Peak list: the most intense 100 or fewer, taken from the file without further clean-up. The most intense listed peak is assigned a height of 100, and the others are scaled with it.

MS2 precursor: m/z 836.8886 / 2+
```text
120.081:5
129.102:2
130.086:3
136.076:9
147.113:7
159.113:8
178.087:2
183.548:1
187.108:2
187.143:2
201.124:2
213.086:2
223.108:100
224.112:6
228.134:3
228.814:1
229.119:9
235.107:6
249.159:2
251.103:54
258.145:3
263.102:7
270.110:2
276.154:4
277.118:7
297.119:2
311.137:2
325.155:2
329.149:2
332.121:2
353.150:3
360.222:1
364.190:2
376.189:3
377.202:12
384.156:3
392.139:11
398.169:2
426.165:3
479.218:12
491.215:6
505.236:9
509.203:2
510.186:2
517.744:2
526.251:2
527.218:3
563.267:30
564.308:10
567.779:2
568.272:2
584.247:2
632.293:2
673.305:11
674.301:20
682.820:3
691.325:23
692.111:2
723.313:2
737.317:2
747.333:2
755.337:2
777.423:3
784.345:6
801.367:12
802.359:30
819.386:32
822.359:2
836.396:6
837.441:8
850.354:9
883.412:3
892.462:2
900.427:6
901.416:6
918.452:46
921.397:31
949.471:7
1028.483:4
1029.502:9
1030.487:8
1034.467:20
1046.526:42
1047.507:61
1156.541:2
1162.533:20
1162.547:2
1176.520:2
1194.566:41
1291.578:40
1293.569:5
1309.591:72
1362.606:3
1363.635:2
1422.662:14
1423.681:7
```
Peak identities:
immonium F 120.081
y1-H2O 129.102
y1-NH3 130.086
immonium Y 136.076
y1 147.113
internal ID-CO 201.124
a2 223.108
a2 13C 224.112
internal VQ 228.134
internal ID 229.119
internal DF-CO 235.107
b2 251.103
y2-H2O 258.145
internal DF 263.102
y2 276.154
internal FE 277.118
b3 364.190
internal IDF 376.189
y3 377.202
b4 479.218
internal DFEV 491.215
y5 563.267
y6-NH3 674.301
y6 691.325
b6-H2O 737.317
y7-H2O 801.367
y7-NH3 802.359
y7 819.386
y8-NH3 901.416
y8 918.452
y9 1047.507
y10 1194.566
y11-H2O 1291.578
y11 1309.591
y12 1422.662
Ranking: {"SYIDFEVQQGETEK": 0.99}
Chemical formula: C73H109N17O28
Monoisotopic mass: 1671.7628 Da
Error: -0.1 ppm
Backbone bonds with an ion: 11 of 13
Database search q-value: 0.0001

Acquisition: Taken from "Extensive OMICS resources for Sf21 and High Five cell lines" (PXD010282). Species in the dataset: Spodoptera frugiperda and Trichoplusia ni. The sample: strain: High Five; material: cells; extract: tryptic peptides, high pH reversed-phase prefractionated; method: MaxQuant Andromeda peak list, HCD FTMS. Proteins were cut into peptides with trypsin. These are deconvoluted peaks, so an ion of higher charge, the precursor included, can appear at its 1+ m/z.